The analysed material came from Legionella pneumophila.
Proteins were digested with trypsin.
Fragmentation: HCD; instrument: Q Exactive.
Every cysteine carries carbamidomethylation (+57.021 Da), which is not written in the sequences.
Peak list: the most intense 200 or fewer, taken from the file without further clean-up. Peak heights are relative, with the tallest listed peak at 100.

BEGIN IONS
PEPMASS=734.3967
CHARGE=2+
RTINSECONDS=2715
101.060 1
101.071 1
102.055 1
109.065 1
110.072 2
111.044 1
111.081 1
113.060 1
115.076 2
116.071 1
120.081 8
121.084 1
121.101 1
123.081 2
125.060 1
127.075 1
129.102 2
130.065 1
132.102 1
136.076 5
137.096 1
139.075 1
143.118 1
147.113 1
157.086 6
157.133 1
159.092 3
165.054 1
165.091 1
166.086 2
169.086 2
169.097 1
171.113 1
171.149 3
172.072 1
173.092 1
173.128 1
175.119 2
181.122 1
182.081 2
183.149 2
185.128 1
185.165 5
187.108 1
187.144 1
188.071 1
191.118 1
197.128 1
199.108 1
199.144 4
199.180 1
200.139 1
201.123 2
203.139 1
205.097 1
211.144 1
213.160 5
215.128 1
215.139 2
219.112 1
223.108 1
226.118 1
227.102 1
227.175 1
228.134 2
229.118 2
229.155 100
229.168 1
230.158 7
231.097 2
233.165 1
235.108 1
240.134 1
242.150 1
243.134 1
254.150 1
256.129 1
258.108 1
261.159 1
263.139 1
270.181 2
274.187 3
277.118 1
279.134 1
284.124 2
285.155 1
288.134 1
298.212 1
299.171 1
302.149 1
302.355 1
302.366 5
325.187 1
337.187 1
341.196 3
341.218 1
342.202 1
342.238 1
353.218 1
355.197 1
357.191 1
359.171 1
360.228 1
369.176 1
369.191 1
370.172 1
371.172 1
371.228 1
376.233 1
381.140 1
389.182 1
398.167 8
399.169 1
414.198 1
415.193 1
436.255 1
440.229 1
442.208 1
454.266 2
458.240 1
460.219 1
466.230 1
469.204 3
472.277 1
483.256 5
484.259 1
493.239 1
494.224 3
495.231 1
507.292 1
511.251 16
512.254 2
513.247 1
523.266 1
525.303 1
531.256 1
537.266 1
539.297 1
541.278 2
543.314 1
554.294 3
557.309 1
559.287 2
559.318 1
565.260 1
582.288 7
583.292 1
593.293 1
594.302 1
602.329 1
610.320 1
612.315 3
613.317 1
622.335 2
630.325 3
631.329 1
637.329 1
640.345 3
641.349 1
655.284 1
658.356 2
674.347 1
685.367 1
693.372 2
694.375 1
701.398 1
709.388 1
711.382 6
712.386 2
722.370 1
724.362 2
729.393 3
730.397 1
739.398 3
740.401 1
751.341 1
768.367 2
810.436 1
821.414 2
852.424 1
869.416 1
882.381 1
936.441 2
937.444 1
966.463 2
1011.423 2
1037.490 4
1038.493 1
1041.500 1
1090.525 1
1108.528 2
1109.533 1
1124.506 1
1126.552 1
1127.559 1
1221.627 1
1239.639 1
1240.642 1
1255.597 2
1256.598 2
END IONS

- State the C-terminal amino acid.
  Leucine or isoleucine, symbol L/I.

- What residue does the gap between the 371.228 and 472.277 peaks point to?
  The observed gap, 101.049, agrees with the residue mass of threonine (T), 101.048.

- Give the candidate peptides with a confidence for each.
  VVATTWAPEGNIPL, 99%

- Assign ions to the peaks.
  m/z 132.102: y1
m/z 229.155: y2
m/z 342.238: y3
m/z 739.398: y7
m/z 810.436: y8
m/z 199.144: b2
m/z 270.181: b3
m/z 371.228: b4
m/z 472.277: b5
m/z 658.356: b6
m/z 729.393: b7
m/z 1126.552: b11
m/z 1239.639: b12
m/z 211.144: y2-18
m/z 722.370: y7-17
m/z 353.218: b4-18
m/z 454.266: b5-18
m/z 640.345: b6-18
m/z 711.382: b7-18
m/z 1221.627: b12-18
m/z 171.149: a2
m/z 701.398: a7
m/z 143.118: internal-VA-28
m/z 169.097: internal-AP
m/z 171.113: internal-VA
m/z 172.072: internal-GN
m/z 173.092: internal-AT
m/z 199.108: internal-PE-28
m/z 200.139: internal-NI-28
m/z 227.102: internal-PE
m/z 228.134: internal-NI
m/z 284.124: internal-PEG
m/z 285.155: internal-GNI
m/z 288.134: internal-TW
m/z 325.187: internal-NIP
m/z 359.171: internal-TWA
m/z 371.172: internal-TTW-18
m/z 389.182: internal-TTW
m/z 398.167: internal-PEGN
m/z 414.198: internal-EGNI
m/z 460.219: internal-ATTW
m/z 511.251: internal-PEGNI
m/z 102.055: Imm-E
m/z 159.092: Imm-W
m/z 230.158: y2 M+1
m/z 399.169: internal-PEGN M+1
m/z 512.254: internal-PEGNI M+1
m/z 641.349: b6-18 M+1
m/z 712.386: b7-18 M+1
m/z 730.397: b7 M+1
m/z 740.401: y7 M+1
m/z 1127.559: b11 M+1
m/z 1240.642: b12 M+1

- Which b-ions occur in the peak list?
  b2, b3, b4, b5, b6, b7, b11 and b12.